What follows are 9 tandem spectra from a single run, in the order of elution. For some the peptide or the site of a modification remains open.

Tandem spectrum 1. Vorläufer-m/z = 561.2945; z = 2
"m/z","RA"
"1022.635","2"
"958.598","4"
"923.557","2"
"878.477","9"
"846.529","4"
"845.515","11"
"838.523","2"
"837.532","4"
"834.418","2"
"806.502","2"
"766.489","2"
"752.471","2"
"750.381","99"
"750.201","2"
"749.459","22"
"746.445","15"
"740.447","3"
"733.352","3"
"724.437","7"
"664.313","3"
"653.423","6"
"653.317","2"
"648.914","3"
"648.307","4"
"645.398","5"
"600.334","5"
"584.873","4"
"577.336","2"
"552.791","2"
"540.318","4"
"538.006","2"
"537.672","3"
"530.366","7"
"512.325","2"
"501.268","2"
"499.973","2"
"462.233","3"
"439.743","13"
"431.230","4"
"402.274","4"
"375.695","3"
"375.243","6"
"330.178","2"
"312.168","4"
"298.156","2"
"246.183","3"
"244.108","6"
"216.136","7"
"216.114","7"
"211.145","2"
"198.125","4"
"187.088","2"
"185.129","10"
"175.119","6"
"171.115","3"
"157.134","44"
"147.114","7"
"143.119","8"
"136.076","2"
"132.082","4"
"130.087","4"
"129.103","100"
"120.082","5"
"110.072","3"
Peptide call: no reliable match
Some peaks fit a peptide that may have been co-isolated: ALGGSKPLIVTDKGVVK, charge 3, m/z 561.35; its peaks: 147.11 -> y1, 185.13 -> b2, 246.18 -> y2, 402.27 -> y4, 530.37 -> y5, 724.44 -> b8, 746.45 -> y7, 845.52 -> y8, 958.60 -> y9

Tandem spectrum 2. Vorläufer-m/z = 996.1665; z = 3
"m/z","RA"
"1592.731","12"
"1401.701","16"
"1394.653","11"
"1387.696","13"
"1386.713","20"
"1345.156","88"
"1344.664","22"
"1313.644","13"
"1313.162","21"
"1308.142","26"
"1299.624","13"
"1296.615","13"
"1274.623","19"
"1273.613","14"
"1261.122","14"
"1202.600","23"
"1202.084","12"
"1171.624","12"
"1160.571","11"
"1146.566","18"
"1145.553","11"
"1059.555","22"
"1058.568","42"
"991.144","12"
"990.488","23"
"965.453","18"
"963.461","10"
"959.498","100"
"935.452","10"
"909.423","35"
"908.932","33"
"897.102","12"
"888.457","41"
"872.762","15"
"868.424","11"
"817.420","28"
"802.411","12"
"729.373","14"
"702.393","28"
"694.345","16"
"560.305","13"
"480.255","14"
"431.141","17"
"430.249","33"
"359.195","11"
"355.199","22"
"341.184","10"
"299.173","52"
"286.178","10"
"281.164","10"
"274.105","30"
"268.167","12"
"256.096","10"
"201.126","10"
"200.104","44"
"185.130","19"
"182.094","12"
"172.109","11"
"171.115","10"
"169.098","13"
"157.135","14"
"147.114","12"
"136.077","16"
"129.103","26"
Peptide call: ALTSPDPDKAYGGIAENDLVAADGSKPWK
Assignment confidence: 0.90
Peak identities: 129.10 -> y1-H2O, 136.08 -> immonium Y, 147.11 -> y1, 157.14 -> a2, 185.13 -> b2, 268.17 -> b3-H2O, 286.18 -> b3, 299.17 -> int GGIA, 341.18 -> int PDK, 355.20 -> b4-H2O, 430.25 -> y3, 480.26 -> y9 2+, 702.39 -> y6, 729.37 -> b15 2+, 817.42 -> y7, 888.46 -> y8, 959.50 -> y9, 990.49 -> parent-NH3 3+, 1058.57 -> y10, 1273.61 -> b13, 1274.62 -> b13 13C, 1386.71 -> b14, 1401.70 -> y27 2+

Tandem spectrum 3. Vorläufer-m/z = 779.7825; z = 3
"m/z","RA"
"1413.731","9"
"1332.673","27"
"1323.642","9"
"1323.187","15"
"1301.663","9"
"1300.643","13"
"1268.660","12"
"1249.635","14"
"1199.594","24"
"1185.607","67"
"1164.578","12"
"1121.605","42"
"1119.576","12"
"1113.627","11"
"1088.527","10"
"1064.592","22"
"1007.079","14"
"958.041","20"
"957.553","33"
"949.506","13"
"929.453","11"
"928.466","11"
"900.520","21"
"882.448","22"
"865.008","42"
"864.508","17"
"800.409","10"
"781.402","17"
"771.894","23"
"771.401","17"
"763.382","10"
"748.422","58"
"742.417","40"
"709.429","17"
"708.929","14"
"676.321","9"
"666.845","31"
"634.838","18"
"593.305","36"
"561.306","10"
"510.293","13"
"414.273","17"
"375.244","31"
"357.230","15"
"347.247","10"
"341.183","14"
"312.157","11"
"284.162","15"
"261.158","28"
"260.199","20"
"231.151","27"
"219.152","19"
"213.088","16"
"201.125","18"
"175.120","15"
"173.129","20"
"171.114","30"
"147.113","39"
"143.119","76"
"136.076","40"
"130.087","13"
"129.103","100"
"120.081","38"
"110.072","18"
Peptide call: no reliable match

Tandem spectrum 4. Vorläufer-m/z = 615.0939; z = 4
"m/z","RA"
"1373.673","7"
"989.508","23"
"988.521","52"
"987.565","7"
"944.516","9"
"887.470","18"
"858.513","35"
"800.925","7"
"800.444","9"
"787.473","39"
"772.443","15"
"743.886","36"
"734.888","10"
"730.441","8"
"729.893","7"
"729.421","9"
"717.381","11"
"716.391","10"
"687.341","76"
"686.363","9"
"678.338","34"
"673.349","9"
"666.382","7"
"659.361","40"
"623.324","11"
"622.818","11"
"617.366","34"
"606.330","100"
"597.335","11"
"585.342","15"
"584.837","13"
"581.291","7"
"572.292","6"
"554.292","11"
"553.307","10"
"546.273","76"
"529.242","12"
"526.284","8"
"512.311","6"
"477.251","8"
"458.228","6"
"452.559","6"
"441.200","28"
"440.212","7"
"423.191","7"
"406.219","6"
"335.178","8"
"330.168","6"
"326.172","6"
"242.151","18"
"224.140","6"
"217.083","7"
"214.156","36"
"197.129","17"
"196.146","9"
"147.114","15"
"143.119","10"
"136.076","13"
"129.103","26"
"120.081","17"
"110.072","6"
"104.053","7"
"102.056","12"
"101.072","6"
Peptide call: KYVTHTLNEGTEILAGLGNVSLK
Assignment confidence: 0.90
Peak identities: 102.06 -> immonium E, 110.07 -> immonium H, 129.10 -> y1-H2O, 136.08 -> immonium Y, 147.11 -> y1, 242.15 -> int LAG, 458.23 -> int TLNE, 572.29 -> b10 2+, 617.37 -> y6, 622.82 -> b11 2+, 623.32 -> b11 2+ 13C, 678.34 -> b12-H2O 2+, 687.34 -> b12 2+, 730.44 -> y7, 734.89 -> b13-H2O 2+, 743.89 -> b13 2+, 787.47 -> y8, 858.51 -> y9, 1373.67 -> b12

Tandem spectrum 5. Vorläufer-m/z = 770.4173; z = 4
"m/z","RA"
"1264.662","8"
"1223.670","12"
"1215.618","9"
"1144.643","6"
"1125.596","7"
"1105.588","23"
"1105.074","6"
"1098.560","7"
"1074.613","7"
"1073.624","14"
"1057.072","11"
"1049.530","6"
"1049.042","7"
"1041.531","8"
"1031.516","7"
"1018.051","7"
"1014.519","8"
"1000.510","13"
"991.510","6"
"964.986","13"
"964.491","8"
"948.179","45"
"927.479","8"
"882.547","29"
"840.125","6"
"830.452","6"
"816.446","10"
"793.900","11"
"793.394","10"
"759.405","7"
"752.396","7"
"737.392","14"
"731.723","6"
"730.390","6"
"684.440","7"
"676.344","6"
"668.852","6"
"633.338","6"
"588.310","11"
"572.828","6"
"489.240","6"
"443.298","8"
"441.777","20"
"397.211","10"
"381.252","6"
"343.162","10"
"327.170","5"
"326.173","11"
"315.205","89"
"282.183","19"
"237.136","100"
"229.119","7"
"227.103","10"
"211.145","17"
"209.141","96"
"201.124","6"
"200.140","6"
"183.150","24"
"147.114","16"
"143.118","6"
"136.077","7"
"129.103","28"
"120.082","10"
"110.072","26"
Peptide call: HVPEVAPVHLDAALEQDLAGAKQQFVPAK
Assignment confidence: 0.90
Peak identities: 110.07 -> immonium H, 120.08 -> immonium F, 129.10 -> y1-H2O, 147.11 -> y1, 200.14 -> y2-H2O, 201.12 -> y2-NH3, 209.14 -> a2, 227.10 -> int PE, 229.12 -> int EV, 237.14 -> b2, 315.21 -> y3, 326.17 -> int VPE, 397.21 -> int PEVA, 572.83 -> y11 2+, 633.34 -> b6, 668.85 -> b13 2+, 730.39 -> b7, 948.18 -> y27 3+, 991.51 -> y19-H2O 2+, 1000.51 -> y19 2+, 1057.07 -> y20 2+, 1073.62 -> y10, 1125.60 -> y21 2+, 1144.64 -> y11, 1223.67 -> y23 2+

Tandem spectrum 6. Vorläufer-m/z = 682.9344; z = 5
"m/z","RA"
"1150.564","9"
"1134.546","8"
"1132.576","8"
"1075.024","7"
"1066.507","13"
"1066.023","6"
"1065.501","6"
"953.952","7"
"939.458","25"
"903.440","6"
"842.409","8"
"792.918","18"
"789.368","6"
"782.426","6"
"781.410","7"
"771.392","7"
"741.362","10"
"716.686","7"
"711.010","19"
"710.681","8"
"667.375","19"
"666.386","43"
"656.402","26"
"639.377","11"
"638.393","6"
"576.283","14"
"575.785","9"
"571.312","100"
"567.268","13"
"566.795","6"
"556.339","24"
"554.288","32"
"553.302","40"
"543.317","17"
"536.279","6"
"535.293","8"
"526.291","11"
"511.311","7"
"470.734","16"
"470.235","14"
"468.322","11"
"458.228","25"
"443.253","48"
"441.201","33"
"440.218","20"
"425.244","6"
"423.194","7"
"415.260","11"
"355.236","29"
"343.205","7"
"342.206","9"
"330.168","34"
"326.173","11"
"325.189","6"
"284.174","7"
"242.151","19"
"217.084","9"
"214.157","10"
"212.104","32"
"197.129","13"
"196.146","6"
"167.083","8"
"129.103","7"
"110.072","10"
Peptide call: (-17.03)-QITDLLDAAGMKYHVYDETIPNPTDENVHK
Assignment confidence: 0.90
Peak identities: 110.07 -> immonium H, 129.10 -> y1-H2O, 197.13 -> a2, 284.17 -> y2, 325.19 -> int IPN, 326.17 -> b3, 330.17 -> int ITD, 342.21 -> int DLL, 423.19 -> b4-H2O, 441.20 -> b4, 443.25 -> int ITDL, 470.24 -> y8 2+, 470.73 -> y8 2+ 13C, 526.29 -> a5, 536.28 -> b5-H2O, 554.29 -> b5, 567.27 -> y10-NH3 2+, 575.79 -> y10 2+, 639.38 -> a6, 667.38 -> b6, 716.69 -> b19 3+, 741.36 -> y6, 842.41 -> y7, 939.46 -> y8, 1065.50 -> b19-H2O 2+, 1150.56 -> y10

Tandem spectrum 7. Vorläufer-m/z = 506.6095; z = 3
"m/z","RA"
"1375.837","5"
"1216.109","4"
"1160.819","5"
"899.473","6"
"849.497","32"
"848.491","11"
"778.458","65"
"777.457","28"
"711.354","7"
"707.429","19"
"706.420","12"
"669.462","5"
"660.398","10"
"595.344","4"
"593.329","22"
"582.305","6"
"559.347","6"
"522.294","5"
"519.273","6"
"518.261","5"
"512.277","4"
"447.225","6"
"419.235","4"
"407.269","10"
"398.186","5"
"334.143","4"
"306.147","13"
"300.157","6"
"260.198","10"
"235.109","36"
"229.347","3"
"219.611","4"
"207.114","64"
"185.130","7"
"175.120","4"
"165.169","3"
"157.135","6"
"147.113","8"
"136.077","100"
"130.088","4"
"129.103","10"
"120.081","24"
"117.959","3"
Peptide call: M(+15.99)LHIAEFTADLIK
Assignment confidence: 0.90
Peak identities: 120.08 -> immonium F, 129.10 -> y1-H2O, 130.09 -> y1-NH3, 147.11 -> y1, 260.20 -> y2, 398.19 -> b3, 559.35 -> y5, 582.31 -> b5, 660.40 -> y6, 711.35 -> b6
Likely interfering peptide: YAAIADFLK, charge 2, m/z 506.28; its peaks: 235.11 -> b2, 306.15 -> b3, 407.27 -> y3, 522.29 -> y4, 593.33 -> y5, 706.42 -> y6, 777.46 -> y7, 848.49 -> y8

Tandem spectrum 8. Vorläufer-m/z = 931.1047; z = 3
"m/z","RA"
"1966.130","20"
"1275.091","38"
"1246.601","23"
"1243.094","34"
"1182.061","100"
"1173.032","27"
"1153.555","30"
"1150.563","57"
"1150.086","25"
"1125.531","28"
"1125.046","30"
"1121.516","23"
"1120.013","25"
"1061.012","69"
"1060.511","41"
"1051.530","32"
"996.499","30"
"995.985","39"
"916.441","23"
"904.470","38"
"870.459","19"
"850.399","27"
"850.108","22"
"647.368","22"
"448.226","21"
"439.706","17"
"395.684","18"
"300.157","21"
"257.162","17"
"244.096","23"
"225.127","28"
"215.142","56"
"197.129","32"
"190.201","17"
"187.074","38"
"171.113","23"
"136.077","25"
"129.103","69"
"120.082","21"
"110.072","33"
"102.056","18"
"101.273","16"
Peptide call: ELGEGGEESDDLDELKEALDKAGM(+15.99)PK
Assignment confidence: 0.90
Peak identities: 102.06 -> a1, 129.10 -> y1-H2O, 215.14 -> a2, 225.13 -> b2-H2O, 244.10 -> int GEG, 257.16 -> int KAG, 300.16 -> b3, 448.23 -> y4, 647.37 -> y6, 850.40 -> y24 3+, 995.99 -> y18 2+, 1060.51 -> y19 2+, 1061.01 -> y19 2+ 13C, 1125.05 -> y20 2+, 1153.56 -> y21 2+, 1173.03 -> y22-H2O 2+, 1182.06 -> y22 2+, 1243.09 -> y24-CH4SO 2+, 1246.60 -> y23 2+, 1275.09 -> y24 2+

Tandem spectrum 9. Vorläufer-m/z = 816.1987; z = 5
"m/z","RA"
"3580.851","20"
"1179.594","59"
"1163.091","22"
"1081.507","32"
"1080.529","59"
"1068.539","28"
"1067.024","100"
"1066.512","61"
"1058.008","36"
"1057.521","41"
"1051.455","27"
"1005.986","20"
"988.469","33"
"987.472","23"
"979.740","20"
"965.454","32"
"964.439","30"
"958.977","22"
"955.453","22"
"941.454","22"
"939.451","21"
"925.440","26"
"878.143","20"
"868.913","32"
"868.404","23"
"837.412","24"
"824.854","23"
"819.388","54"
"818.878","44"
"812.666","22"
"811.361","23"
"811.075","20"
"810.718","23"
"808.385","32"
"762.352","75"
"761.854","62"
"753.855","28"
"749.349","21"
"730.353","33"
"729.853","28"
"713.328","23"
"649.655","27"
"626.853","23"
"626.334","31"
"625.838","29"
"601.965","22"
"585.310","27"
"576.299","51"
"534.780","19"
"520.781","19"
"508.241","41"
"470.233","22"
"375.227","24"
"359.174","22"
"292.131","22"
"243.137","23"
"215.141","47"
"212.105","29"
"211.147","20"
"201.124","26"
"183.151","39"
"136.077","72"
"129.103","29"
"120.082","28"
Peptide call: EIYQPWHTFKDNVGISTDPIVNPNFISPHNFM(+15.99)M(+15.99)R
Assignment confidence: 0.60
Peak identities: 120.08 -> immonium F, 136.08 -> immonium Y, 215.14 -> a2, 243.14 -> b2, 359.17 -> int PNF, 508.24 -> y12 3+, 713.33 -> y11 2+, 729.85 -> y12-CH4SO 2+, 730.35 -> y12-CH4SO 2+ 13C, 761.85 -> y12 2+, 762.35 -> y12 2+ 13C, 818.88 -> y13 2+, 868.40 -> y14 2+, 868.91 -> y14 2+ 13C, 1051.46 -> y8, 1057.52 -> b18-H2O 2+, 1058.01 -> b18-NH3 2+, 1066.51 -> b18 2+, 1081.51 -> y18 2+, 1163.09 -> b20-NH3 2+

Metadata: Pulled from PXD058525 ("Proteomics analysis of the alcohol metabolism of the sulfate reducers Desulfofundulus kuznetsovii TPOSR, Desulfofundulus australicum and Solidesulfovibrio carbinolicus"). Recorded for this sample: material: cells; genotype: wild type; treatment: electron donor: methanol; dose: 20 mM; medium: sulfate basal medium with cobalt and vitamin B12; time: mid-exponential phase. The protease used was trypsin. How were the spectra acquired? On Orbitrap Exploris 480, using HCD.